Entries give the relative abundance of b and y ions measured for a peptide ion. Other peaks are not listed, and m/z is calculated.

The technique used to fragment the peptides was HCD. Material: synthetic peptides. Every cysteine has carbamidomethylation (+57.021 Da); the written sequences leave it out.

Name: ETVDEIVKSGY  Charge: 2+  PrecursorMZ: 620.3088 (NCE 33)
182.081   73 y1
231.098   27 b2
239.103   17 y2
326.135   22 y3
330.166   6 b3
445.193   9 b4
454.230   100 y4
553.298   65 y5
666.382   34 y6
687.320   4 b6
795.425   25 y7
910.452   53 y8
1009.520   13 y9

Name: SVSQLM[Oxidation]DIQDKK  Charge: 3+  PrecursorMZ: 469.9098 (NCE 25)
138.108   1 y2++
147.113   1 y1
187.108   14 b2
274.140   1 b3
275.208   5 y2
316.192   1 y5++
373.706   1 y6++
390.235   1 y3
402.198   1 b4
447.223   1 y7++
503.766   7 y8++
515.282   1 b5
518.293   2 y4
567.795   2 y9++
611.311   100 y10++
631.308   1 b11++
631.377   2 y5
660.845   2 y11++
662.318   1 b6
746.404   2 y6
777.345   1 b7
893.440   2 y7
1006.524   3 y8

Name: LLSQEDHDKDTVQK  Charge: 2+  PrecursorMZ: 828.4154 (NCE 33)
147.113   21 y1
227.175   41 b2
275.171   47 y2
314.207   9 b3
374.240   13 y3
442.266   2 b4
475.287   33 y4
485.751   4 y8++
543.265   1 y9++
571.309   5 b5
590.314   13 y5
607.786   6 y10++
641.799   9 b11++
671.815   12 y11++
686.336   8 b6
691.333   9 b12++
715.331   100 y12++
718.409   21 y6
755.363   16 b13++
771.873   28 y13++
823.394   10 b7
833.436   16 y7
938.421   21 b8
970.495   29 y8
1066.516   9 b9
1085.522   23 y9
1181.543   20 b10
1214.565   18 y10
1282.591   10 b11
1342.623   4 y11
1381.659   26 b12
1429.655   22 y12
1509.718   6 b13